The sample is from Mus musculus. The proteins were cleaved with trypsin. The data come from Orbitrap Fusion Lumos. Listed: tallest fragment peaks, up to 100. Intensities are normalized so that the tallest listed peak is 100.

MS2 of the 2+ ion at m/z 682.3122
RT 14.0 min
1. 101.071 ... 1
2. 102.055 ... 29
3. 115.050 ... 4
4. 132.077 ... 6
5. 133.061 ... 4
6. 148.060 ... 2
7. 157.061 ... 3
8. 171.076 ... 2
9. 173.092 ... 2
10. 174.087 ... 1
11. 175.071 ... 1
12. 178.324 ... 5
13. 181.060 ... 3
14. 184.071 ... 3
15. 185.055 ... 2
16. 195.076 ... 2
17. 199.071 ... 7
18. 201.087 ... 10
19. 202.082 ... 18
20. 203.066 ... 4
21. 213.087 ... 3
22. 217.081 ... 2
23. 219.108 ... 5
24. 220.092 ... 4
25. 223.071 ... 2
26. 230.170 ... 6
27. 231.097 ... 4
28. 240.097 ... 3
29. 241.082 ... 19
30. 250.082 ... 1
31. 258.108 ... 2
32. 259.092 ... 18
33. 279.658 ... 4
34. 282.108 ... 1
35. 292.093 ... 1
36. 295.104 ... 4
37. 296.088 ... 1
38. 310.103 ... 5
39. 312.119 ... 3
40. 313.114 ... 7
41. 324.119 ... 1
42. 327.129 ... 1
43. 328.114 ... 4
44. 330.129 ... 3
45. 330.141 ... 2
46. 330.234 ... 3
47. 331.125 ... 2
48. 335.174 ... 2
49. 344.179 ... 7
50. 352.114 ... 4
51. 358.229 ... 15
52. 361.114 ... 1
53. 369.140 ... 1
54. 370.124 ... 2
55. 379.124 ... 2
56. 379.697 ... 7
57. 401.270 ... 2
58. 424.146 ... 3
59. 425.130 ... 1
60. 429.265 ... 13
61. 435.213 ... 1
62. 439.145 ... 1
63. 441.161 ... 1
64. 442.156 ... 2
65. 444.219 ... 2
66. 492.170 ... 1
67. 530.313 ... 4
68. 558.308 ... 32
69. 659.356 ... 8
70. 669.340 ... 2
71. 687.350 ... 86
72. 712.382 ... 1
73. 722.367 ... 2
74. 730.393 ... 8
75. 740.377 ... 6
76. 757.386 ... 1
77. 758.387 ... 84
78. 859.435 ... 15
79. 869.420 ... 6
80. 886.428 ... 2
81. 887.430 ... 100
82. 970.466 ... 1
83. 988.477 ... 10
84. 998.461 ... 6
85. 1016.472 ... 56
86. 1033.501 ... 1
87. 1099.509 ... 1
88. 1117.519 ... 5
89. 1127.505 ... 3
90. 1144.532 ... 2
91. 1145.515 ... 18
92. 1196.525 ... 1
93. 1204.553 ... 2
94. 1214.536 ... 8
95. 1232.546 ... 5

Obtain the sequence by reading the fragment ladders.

The precursor at m/z 682.3122, charge 2+, has a neutral mass of 1362.610 Da.

From a start of one proton (1.007), the b ions read from the N-terminal end:
b1 358.229: +357.222 = Q with the terminal +229.16
b2 429.265: +71.036 = A
b3 558.308: +129.043 = E
b4 687.350: +129.042 = E
b5 758.387: +71.037 = A
b6 887.430: +129.043 = E
b7 1016.472: +129.042 = E
b8 1144.532: +128.060 = Q
Remainder from the last b ion to MH+ minus water: 201.07 = maybe N + S; order not shown

So far the sequence reads [+229.1629]-QAEEAEEQ<201.07>, with masses in place of the unread parts.

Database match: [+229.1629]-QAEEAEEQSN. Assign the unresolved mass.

SN weighs 201.075, for the gap of 201.07.
Whole peptide: calculated 1362.610 Da, measured 1362.610.

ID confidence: secure
Peak labels: y1 at 133.061; y2 at 220.092; b1 at 358.229; b2 at 429.265; b3 at 558.308; b4 at 687.350; b5 at 758.387; b6 at 887.430; b7 at 1016.472; b8 at 1144.532; y1-H2O at 115.050; y2-H2O at 202.082; y2-NH3 at 203.066; y3-H2O at 330.141; y3-NH3 at 331.125; b4-H2O at 669.340; b5-H2O at 740.377; b6-H2O at 869.420; b7-H2O at 998.461; b8-NH3 at 1127.505; b9-NH3 at 1214.536; a1 at 330.234; a2 at 401.270; a3 at 530.313; a4 at 659.356; a5 at 730.393; a6 at 859.435; a7 at 988.477; AE-CO internal at 173.092; AE internal at 201.087; EE-CO internal at 231.097; EQ-H2O internal at 240.097; EE-H2O internal at 241.082; EQ internal at 258.108; EE internal at 259.092; AEE-H2O internal at 312.119; AEE internal at 330.129; immonium Q at 101.071; immonium E at 102.055; cleaved tag at 230.170